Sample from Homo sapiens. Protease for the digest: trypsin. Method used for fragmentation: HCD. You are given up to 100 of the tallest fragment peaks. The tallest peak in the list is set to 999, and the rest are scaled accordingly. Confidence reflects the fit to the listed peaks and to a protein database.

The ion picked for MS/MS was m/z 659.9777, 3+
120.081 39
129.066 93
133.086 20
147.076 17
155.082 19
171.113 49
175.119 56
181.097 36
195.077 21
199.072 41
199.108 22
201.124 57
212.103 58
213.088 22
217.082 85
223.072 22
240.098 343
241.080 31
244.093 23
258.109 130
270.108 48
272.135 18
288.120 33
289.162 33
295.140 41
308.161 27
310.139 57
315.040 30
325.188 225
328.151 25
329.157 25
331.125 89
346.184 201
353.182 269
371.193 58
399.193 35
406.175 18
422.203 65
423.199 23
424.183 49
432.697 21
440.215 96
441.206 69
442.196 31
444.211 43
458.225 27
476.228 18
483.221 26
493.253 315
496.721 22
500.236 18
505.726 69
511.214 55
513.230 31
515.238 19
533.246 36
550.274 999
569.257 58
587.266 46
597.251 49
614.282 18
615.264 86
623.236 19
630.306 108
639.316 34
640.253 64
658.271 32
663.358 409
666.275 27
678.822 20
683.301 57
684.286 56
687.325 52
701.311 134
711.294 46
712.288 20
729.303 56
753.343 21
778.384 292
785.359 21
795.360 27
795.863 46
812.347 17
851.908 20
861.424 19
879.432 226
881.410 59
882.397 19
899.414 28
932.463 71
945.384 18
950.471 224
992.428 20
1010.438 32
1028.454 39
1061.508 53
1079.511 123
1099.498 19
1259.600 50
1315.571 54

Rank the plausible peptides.
EQISENPTEATDIGFGNR, confident, 99%

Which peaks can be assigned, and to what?
120.081 (immonium F); 171.113 (internal IG); 175.119 (y1+); 181.097 (internal PT-H2O); 199.072 (internal SE-H2O); 199.108 (internal PT); 201.124 (internal IS); 212.103 (internal NP); 217.082 (internal SE); 240.098 (b2-H2O+); 241.080 (b2-NH3+); 244.093 (internal EN); 258.109 (b2+); 270.108 (internal ATD-H2O); 272.135 (y2-NH3+); 288.120 (internal ATD); 289.162 (y2+); 310.139 (internal PTE-H2O); 328.151 (internal PTE); 329.157 (y3-NH3+); 331.125 (internal SEN); 346.184 (y3+); 353.182 (b3-H2O+); 371.193 (b3+); 440.215 (y8++); 442.196 (internal ENPT); 444.211 (internal ISEN); 458.225 (b4+); 476.228 (y4-NH3+); 493.253 (y4+); 500.236 (internal PTEAT); 533.246 (y5-NH3+); 550.274 (y5+); 569.257 (b5-H2O+); 587.266 (b5+); 615.264 (internal PTEATD); 630.306 (y12-H2O++); 639.316 (y12++); 663.358 (y6+); 683.301 (b6-H2O+); 684.286 (b6-NH3+); 687.325 (y13-H2O++); 701.311 (b6+); 778.384 (y7+); 795.360 (y15-H2O++); 795.863 (y15-NH3++); 851.908 (y16-H2O++); 861.424 (y8-H2O+); 879.432 (y8+); 899.414 (b8+); 932.463 (y9-H2O+); 950.471 (y9+); 1010.438 (b9-H2O+); 1028.454 (b9+); 1061.508 (y10-H2O+); 1079.511 (y10+); 1099.498 (b10+); 1259.600 (y12-H2O+); 1315.571 (b12+)

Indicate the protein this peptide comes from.
Tyrosine-protein phosphatase non-receptor type 12 (PTPN12, Q05209), residues 748 to 765.